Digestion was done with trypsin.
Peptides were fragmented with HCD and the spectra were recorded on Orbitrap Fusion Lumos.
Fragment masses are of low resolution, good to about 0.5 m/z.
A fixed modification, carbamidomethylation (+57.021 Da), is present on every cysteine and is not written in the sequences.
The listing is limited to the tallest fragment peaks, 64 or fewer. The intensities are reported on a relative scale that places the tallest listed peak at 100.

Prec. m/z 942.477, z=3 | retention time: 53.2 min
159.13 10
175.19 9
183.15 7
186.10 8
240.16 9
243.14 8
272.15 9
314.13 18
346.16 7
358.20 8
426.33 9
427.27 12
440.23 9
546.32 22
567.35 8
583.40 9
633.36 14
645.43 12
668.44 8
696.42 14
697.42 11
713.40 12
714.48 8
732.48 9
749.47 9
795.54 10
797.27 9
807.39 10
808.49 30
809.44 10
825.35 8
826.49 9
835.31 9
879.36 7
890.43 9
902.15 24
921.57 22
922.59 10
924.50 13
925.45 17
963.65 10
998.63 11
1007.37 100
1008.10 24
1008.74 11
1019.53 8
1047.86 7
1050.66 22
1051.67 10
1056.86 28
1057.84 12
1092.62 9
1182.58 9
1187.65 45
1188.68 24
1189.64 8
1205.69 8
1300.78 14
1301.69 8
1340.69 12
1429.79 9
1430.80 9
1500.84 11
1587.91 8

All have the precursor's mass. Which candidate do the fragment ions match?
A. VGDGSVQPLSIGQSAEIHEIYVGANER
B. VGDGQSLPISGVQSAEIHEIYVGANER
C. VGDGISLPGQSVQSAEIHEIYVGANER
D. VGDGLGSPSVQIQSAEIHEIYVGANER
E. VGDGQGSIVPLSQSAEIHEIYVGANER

Selected: E, VGDGQGSIVPLSQSAEIHEIYVGANER. Count the b and y ions that match: 13 for A, 12 for B, 14 for C, 12 for D and 16 for E.

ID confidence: firm
Explained peaks: 175.19 = y(1), 272.15 = b(3), 440.23 = b(5)-NH3, 546.32 = y(5), 583.40 = b(7)-H2O, 645.43 = y(6), 696.42 = b(8)-H2O, 795.54 = b(9)-H2O, 808.49 = y(7), 809.44 = y(7) iso1, 902.15 = y(16)²⁺, 921.57 = y(8), 922.59 = y(8) iso1, 1007.37 = y(18)²⁺, 1047.86 = y(19)-H2O²⁺, 1050.66 = y(9), 1051.67 = y(9) iso1, 1056.86 = y(19)²⁺, 1092.62 = b(12)-H2O, 1187.65 = y(10), 1188.68 = y(10) iso1, 1300.78 = y(11), 1301.69 = y(11) iso1, 1429.79 = y(12), 1430.80 = y(12) iso1, 1500.84 = y(13), 1587.91 = y(14)